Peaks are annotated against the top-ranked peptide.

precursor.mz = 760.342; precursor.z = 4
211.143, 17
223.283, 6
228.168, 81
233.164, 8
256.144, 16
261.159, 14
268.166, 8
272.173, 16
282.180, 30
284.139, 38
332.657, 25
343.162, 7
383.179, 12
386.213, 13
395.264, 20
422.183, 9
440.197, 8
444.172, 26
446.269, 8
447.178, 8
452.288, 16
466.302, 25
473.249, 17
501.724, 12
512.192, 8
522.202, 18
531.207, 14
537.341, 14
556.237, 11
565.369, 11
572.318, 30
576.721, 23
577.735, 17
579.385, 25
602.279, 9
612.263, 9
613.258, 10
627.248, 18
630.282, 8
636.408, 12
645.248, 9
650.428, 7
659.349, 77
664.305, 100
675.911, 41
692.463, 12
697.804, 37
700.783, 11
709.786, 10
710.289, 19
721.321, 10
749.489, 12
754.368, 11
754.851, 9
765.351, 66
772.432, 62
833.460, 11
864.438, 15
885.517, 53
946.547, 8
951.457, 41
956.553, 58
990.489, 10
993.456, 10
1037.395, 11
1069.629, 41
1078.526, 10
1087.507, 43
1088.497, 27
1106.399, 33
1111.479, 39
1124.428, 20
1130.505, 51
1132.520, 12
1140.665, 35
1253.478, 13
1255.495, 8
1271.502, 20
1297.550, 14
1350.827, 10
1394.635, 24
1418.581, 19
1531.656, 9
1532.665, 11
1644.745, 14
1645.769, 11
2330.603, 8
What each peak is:
  664.305 y5
  332.657 y5^2
  765.351 y6 +T
  383.179 y6^2
  864.438 y7 +V
  951.457 y8 +S
  1111.479 y9 +C[Carbamidomethyl]
  556.237 y9^2
  1297.550 y10 +W
  1394.635 y11 +P
  697.804 y11^2
  754.368 y12^2 +I
  1087.507 y18^2
  1037.395 b9
  1124.428 b10 +S
  1271.502 b11 +F
  1418.581 b12 +F
  709.786 b12^2
  1531.656 b13 +L
  1644.745 b14 +I
  645.248 b5-18
  1106.399 b10-18
  1253.478 b11-18
  627.248 b11-18^2
  700.783 b12-18^2
  444.172 int. PWC[Carbamidomethyl]
  531.207 int. PWC[Carbamidomethyl]S
  1532.665 b13+i
Potential peptides:
1. TYHTC[Carbamidomethyl]TTDGSFFLIPWC[Carbamidomethyl]SVTPNYDR (99%)
Calculated monoisotopic mass: 3037.3375 Da | Matched intensity: 36% | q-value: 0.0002 | Measured neutral mass: 3037.339 Da

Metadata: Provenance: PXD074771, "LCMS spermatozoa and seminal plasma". The sample analysed here came from Equus caballus. The sample: material: spermatozoa (semen pellet). Proteins were digested with trypsin. Data were collected with HCD fragmentation on Q Exactive HF.